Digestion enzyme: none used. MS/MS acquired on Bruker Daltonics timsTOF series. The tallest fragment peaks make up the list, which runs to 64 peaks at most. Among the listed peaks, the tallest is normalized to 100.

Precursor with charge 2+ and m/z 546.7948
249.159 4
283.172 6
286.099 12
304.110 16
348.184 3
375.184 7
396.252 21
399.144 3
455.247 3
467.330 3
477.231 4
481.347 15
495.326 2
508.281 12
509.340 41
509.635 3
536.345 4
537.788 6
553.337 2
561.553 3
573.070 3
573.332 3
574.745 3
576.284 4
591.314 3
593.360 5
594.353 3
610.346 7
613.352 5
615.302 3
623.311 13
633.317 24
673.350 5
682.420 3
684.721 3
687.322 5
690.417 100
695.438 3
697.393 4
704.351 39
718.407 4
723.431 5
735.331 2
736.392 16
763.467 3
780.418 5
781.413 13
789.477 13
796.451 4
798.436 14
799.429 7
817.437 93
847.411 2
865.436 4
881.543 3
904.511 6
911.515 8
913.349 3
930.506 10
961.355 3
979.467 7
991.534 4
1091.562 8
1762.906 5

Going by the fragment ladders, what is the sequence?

The precursor appears at m/z 546.7948 with charge 2+; its neutral mass is 1091.575 Da.

Start at 19.018 (water plus a proton) and follow the y series from the C-terminus:
y 536.345: +517.327 = an unresolved gap
y 593.360: +57.015 = G
y 690.417: +97.057 = P
y 789.477: +99.060 = V
y 904.511: +115.034 = D
y 991.534: +87.023 = S
From the last y ion to the whole peptide (MH+): 101.05 = T

b ladder (N-terminus first), start = proton (1.007):
b 304.110: +303.103 = an unresolved gap
b 798.436: +494.326 = an unresolved gap
b 911.515: +113.079 = L/I
The gap from the last b ion to the whole peptide (MH+, less water) is 163.06, which corresponds to Y

Given the precursor mass, the b ion at 798.436 and the y ion at 536.345 break bonds that are 241.19 apart: maybe K + L/I; order not shown

That gives TSDVPG[241.19]LY; these steps do not settle the rest. Read L as L or I.

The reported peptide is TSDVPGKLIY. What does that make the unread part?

241.19: KL, 241.179 by calculation
Whole peptide: calculated 1091.586 Da, measured 1091.575.

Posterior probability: 99%
Marked peaks:
| m/z | ion |
|---|---|
| 536.345 | y4+ |
| 593.360 | y5+ |
| 690.417 | y6+ |
| 789.477 | y7+ |
| 904.511 | y8+ |
| 991.534 | y9+ |
| 304.110 | b3+ |
| 798.436 | b8+ |
| 911.515 | b9+ |
| 286.099 | b3-H2O+ |
| 780.418 | b8-H2O+ |
| 781.413 | b8-NH3+ |
| 537.788 | prec-H2O++ |
| 283.172 | internal PGK |
| 396.252 | internal PGKL |
| 509.340 | internal PGKLI |
| 594.353 | y5+ isotope |
| 799.429 | b8+ isotope |